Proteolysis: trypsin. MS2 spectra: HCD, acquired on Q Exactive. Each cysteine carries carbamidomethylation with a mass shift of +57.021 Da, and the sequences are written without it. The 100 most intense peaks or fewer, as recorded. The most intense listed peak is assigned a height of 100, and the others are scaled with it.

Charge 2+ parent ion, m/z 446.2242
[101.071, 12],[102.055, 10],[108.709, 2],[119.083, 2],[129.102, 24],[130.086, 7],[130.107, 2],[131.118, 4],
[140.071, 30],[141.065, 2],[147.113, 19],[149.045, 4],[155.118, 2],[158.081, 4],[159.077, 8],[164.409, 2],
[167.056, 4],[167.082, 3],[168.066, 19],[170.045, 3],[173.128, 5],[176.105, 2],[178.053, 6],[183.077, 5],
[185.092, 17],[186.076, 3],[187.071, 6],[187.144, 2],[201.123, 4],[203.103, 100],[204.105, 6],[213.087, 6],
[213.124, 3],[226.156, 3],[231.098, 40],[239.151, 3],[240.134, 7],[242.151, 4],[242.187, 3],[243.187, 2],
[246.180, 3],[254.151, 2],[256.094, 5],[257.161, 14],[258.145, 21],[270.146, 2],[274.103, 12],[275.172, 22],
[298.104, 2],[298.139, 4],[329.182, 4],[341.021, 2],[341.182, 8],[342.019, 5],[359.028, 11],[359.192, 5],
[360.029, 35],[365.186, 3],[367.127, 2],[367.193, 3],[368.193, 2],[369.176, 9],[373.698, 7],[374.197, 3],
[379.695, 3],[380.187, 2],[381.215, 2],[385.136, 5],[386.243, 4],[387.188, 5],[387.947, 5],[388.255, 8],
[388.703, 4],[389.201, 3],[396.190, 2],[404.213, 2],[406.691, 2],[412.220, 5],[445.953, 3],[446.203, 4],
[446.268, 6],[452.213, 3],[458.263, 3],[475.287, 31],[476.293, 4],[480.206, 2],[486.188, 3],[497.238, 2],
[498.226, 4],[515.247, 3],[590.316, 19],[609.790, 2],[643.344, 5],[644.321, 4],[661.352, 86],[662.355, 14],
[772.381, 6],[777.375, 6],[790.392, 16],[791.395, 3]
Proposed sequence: TEADSLQK
Confidence in the match: 99%
Elemental formula: C36H62N10O16; Precursor mass error: -0.8 ppm; Bonds covered: 7 of 7; Observed mass: 890.434 Da; Order taken from the database: none
Peak annotations:
ion	m/z
immonium Q	101.071
immonium E	102.055
y1-H2O	129.102
y1-NH3	130.086
y1-H2O+i	130.107
y1	147.113
internal-AD-CO	159.077
internal-SL-CO	173.128
internal-AD	187.071
internal-SL	201.123
a2	203.103
a2+i	204.105
b2-H2O	213.087
b2	231.098
internal-LQ	242.151
internal-ADS-H2O	256.094
y2-H2O	257.161
y2-NH3	258.145
internal-ADS	274.103
y2	275.172
internal-SLQ	329.182
y7-NH3²⁺	387.188
y3	388.255
y4-NH3	458.263
y4	475.287
y4+i	476.293
b5-H2O	486.188
y5	590.316
y6-H2O	643.344
y6-NH3	644.321
y6	661.352
y6+i	662.355
y7-H2O	772.381
y7	790.392
y7+i	791.395